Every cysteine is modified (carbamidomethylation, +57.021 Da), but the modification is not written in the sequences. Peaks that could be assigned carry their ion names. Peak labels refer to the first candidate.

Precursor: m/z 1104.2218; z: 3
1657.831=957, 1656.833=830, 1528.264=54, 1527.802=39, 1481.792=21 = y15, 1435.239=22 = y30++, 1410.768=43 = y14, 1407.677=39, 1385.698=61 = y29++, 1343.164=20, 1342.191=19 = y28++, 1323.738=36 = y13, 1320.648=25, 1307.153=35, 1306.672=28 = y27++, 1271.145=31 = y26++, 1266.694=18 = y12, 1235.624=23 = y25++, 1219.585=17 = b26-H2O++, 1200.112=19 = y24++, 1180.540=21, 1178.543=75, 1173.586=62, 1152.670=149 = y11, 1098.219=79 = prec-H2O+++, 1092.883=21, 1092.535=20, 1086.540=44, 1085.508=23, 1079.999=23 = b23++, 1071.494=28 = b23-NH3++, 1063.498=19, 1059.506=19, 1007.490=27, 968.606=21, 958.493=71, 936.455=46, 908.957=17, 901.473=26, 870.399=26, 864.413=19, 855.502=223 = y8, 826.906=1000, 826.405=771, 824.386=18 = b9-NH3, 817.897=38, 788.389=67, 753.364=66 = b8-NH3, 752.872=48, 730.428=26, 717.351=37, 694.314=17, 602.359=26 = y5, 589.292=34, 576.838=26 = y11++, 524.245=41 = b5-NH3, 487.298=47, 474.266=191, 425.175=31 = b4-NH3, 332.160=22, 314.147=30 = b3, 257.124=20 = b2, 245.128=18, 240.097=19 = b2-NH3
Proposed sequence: QQGQVSAAAASASQKEESAASGNPSLPGVSVLQR (0.99)
Intensity explained: 19%
Backbone bonds with an ion: 16 of 33
Neutral mass: 3309.644 Da
Order not shown by the fragments: S11-A19, P24-L26, P27-V29, S30-R34

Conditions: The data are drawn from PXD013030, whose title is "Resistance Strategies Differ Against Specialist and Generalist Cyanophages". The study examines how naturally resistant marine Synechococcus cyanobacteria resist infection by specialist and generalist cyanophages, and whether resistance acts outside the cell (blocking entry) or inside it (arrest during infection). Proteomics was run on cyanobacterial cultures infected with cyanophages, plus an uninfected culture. Recorded for this sample: organism: Synechococcus; treatment: uninfected. The enzyme used for digestion was trypsin. Acquired on Q Exactive with HCD.